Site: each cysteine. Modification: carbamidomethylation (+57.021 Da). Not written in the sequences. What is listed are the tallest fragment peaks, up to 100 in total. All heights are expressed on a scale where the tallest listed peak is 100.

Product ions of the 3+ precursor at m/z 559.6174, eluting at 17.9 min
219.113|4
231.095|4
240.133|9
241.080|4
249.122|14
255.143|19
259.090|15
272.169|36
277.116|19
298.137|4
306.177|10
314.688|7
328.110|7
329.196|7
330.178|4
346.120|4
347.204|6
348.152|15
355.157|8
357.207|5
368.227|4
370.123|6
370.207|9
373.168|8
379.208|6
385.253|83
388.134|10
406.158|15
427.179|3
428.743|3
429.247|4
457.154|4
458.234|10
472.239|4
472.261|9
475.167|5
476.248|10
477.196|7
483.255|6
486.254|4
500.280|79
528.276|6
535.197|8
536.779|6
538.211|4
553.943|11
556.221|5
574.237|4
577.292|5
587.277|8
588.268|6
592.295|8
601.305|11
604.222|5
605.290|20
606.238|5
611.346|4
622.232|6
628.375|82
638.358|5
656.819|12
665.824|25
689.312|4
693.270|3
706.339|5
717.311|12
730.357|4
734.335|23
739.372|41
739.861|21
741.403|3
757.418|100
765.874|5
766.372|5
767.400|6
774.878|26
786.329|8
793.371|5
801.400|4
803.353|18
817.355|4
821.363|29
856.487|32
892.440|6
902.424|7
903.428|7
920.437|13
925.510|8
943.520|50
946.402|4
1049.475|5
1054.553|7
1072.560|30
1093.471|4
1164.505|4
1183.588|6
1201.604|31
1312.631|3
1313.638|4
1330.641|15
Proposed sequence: KAFEEESVEKDIPR (99%)
Modified residues: none; Theoretical neutral mass: 1675.8417 Da; Backbone bonds with an ion: 11 of 13; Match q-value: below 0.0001; Organism: Mus musculus; Observed mass: 1675.830 Da; Order not shown by the fragments: A2-F3, P13-R14
Peak identities: 757.418 is y6 | 385.253 is y3 | 628.375 is y5 | 500.280 is y4 | 943.520 is y8 | 272.169 is y2 | 856.487 is y7 | 1201.604 is y10 | 1072.560 is y9 | 821.363 is b7 | 774.878 is y13 2+ | 665.824 is y11 2+ | 734.335 is b6 | 605.290 is b5 | 277.116 is int. FE | 255.143 is y2-NH3 | 803.353 is b7-H2O | 259.090 is int. EE | 348.152 is int. AFE | 1330.641 is y11 | 406.158 is int. FEE | 249.122 is int. FE-CO | 920.437 is b8 | 656.819 is y11-H2O 2+ | 717.311 is b6-NH3 | 553.943 is p-NH3 3+ | 601.305 is y10 2+ | 388.134 is int. EEE | 306.177 is y5-NH3 2+ | 476.248 is b4 | 458.234 is b4-H2O | 370.207 is y6-H2O 2+ | 472.261 is y8 2+ | 587.277 is b5-H2O | 535.197 is int. FEEE | 373.168 is int. EKD | 592.295 is y10-H2O 2+ | 355.157 is int. EKD-H2O | 925.510 is y8-H2O | 1054.553 is y9-H2O | 477.196 is int. AFEE | 314.688 is y5 2+ | 329.196 is b3-H2O | 903.428 is b8-H2O M+1 | 902.424 is b8-H2O | 328.110 is int. EES-H2O | 588.268 is b5-NH3 | 1183.588 is y10-H2O | 379.208 is y6 2+ | 528.276 is y9-NH3 2+ | 892.440 is a8 | 536.779 is y9 2+ | 483.255 is y4-NH3 | 347.204 is b3 | 370.123 is int. EEE-H2O | 475.167 is int. EEES | 766.372 is y13-NH3 2+ | 793.371 is a7 | 765.874 is y13-H2O 2+ | 706.339 is a6 | 577.292 is a5 | 1049.475 is b9 | 219.113 is int. AF | 231.095 is int. EE-CO | 1313.638 is y11-H2O M+1 | 486.254 is int. EKDI | 346.120 is int. EES | 611.346 is y5-NH3 | 241.080 is int. EE-H2O | 730.357 is y12-H2O 2+ | 368.227 is y3-NH3 | 330.178 is b3-NH3 | 472.239 is int. VEKD | 1312.631 is y11-H2O | 428.743 is y7 2+

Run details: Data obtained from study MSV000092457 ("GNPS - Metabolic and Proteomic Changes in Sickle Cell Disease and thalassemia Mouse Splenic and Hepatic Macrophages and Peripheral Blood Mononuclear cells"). The sample under study is from Mus musculus. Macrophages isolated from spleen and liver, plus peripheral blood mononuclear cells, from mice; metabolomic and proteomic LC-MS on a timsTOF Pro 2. Conditions of this sample: material: spleen macrophages; health: beta-thalassemia; genotype: Hbbth3/+ (heterozygous beta1/beta2 globin deletion). Enzyme: trypsin. Acquisition instrument: timsTOF Pro 2.